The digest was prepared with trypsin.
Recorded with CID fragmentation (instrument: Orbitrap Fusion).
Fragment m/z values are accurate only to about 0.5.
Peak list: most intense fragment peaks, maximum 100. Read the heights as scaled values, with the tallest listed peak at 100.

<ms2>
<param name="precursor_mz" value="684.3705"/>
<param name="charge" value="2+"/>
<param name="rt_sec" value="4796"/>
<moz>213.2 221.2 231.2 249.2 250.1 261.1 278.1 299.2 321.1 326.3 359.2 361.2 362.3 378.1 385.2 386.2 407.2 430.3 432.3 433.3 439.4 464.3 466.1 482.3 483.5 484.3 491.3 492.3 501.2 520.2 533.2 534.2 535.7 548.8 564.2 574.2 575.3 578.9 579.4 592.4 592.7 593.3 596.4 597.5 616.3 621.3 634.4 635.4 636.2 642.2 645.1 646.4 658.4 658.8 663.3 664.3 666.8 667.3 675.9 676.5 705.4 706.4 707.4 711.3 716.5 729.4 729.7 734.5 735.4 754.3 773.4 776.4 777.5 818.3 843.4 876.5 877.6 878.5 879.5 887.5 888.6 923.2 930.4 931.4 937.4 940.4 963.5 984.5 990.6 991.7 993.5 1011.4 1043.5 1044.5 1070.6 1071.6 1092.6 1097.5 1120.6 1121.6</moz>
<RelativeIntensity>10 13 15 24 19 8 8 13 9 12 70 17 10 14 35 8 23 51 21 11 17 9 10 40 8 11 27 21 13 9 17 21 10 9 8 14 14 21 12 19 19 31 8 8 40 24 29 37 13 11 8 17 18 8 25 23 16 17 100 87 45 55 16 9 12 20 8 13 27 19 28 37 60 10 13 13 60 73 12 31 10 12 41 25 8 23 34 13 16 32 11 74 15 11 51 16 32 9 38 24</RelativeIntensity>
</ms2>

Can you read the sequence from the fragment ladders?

The 2+ precursor at m/z 684.3705 corresponds to a neutral mass of 1366.726 Da.

We read the y series from the C-terminus, starting from water plus a proton (19.018):
y 361.2: +342.2 = a gap (could be R + W, in either order)
y 432.3: +71.1 = A
y 634.4: +202.1 = a gap (could be A + M, or D + S, or T + T, in either order)
y 705.4: +71.0 = A
y 776.4: +71.0 = A
y 877.6: +101.2 = T
y 990.6: +113.0 = L/I
Remainder from the last y ion to MH+: 377.1 = a gap of unknown composition

b ladder, read from the N-terminal end, beginning with a proton (1.007):
b2 249.2: +248.2 = a gap (could be F + T, or M(+15.99) + T, in either order)
b3 378.1: +128.9 = E
b4 491.3: +113.2 = L/I
b5 592.4: +101.1 = T
b6 663.3: +70.9 = A
b7 734.5: +71.2 = A
b 1120.6: +386.1 = a gap of unknown composition
What remains between the final b ion and the whole peptide (MH+, less water)? 229.1 = a gap (could be D + N, or K/Q + T, in either order)

b 1120.6 plus y 361.2 differs from the neutral mass plus two protons by 113.1 = L/I

Sequence with mass gaps: <gap 248.2>ELTAA<gap 202.1>AL<gap 229.1>. I and L are not distinguished.

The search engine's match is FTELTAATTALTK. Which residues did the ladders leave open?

- FT: calculated 248.116, observed 248.2
- TT: calculated 202.095, observed 202.1
- TK: calculated 229.143, observed 229.1
Total: 1366.734 Da calculated, 1366.726 Da from the precursor.

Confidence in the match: 0.99
What each peak is:
ion	m/z
y9	877.6
y7	705.4
b11	1120.6
y8	776.4
y6	634.4
b4	491.3
b6	663.3
b2	249.2
b11 iso1	1121.6
y4	432.3
b5	592.4
y3	361.2
y9++	439.4
y10	990.6
b2-H2O or y2-NH3	231.2
b3	378.1
b5-H2O	574.2
a2	221.2
b7	734.5
a5	564.2